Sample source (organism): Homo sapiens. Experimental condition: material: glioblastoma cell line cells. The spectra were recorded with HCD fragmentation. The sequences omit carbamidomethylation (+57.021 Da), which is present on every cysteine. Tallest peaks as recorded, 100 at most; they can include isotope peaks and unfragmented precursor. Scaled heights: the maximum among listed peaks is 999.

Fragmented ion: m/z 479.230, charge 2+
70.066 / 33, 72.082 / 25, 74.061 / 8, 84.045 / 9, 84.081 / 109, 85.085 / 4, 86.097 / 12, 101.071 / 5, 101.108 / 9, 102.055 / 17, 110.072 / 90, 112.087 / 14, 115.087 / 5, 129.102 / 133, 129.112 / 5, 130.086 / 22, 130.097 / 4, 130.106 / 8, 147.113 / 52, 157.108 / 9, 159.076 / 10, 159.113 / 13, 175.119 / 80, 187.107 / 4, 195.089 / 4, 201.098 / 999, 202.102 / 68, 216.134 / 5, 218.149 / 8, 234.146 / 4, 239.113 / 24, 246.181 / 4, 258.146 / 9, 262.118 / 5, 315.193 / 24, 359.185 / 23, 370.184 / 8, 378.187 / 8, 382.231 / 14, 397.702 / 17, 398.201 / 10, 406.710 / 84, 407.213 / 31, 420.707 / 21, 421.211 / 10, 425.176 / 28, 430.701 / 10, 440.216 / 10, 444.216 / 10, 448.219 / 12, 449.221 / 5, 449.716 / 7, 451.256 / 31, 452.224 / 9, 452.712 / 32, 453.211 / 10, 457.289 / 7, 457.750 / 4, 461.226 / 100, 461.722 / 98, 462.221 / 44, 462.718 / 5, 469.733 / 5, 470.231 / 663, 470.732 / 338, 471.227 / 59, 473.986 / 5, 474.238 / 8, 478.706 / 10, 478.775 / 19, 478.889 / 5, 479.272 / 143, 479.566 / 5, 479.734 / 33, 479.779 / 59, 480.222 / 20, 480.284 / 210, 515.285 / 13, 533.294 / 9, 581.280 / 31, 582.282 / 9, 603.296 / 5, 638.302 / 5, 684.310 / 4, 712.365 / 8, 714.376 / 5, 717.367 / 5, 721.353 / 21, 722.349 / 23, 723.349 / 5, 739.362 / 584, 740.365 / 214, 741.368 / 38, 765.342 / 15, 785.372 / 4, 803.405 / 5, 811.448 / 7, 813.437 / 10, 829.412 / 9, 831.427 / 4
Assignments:
147.11,y1 +K
739.36,y6
370.18,y6(2+)
129.10,y1-H2O
130.09,y1-NH3
721.35,y6-H2O
722.35,y6-NH3
74.06,immonium T
84.08,immonium K-NH3
101.11,immonium K
112.09,immonium R-NH3
129.11,immonium R
85.09,immonium K-NH3 iso1
723.35,y6-NH3 iso1
740.37,y6 iso1
741.37,y6 iso2
First choice: SMTGRYN(+0.98)K
Confidence: 90%
Modifications: deamidation on N7 | Molecular formula: C39H64N12O14S | Theoretical neutral mass: 956.4386 Da | Explained intensity: 24%